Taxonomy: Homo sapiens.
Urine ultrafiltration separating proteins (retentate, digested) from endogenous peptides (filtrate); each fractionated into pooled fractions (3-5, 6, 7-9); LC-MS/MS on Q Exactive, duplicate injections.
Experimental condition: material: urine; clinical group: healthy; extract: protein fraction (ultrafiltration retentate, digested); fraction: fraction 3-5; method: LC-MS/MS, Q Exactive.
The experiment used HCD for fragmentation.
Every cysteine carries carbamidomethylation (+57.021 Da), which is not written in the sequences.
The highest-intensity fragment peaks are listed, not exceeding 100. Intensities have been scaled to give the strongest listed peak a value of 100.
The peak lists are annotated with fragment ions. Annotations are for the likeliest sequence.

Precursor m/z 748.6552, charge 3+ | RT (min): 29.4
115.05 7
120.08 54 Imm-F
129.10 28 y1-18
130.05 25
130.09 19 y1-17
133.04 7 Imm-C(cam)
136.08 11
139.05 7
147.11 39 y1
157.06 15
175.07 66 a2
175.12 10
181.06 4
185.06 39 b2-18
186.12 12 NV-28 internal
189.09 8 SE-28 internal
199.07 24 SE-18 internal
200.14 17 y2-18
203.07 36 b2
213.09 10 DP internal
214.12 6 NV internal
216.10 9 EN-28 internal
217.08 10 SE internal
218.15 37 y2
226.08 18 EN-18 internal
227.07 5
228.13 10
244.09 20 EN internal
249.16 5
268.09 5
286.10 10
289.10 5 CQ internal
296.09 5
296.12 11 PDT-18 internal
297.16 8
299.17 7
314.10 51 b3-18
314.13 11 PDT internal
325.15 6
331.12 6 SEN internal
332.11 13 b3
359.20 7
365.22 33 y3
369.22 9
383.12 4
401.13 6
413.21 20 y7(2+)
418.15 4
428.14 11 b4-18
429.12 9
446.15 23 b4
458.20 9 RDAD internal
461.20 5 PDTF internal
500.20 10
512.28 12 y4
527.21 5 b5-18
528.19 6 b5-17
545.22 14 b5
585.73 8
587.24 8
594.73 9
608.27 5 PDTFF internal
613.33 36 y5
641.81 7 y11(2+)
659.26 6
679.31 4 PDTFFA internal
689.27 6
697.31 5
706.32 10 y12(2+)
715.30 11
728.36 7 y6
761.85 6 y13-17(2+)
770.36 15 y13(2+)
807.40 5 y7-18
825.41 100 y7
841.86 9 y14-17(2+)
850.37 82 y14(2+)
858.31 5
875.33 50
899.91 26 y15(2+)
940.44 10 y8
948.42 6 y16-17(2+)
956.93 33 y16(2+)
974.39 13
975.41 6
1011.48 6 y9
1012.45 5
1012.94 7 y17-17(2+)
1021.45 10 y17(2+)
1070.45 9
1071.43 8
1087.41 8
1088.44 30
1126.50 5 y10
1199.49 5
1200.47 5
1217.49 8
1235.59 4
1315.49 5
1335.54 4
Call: DSENVCQERDADPDTFFAK (confidence 99%)
Formula: C93H138N26O37S | Theoretical neutral mass: 2242.9437 Da | Precursor error: +0.0 ppm | Intensity explained: 73% | Backbone bonds with an ion: 17 of 18 | Protein: Afamin (AFM, P43652) | Residues: 335-353 | Precursor neutral mass: 2242.944 Da | Residues whose order the peaks leave open: D1-S2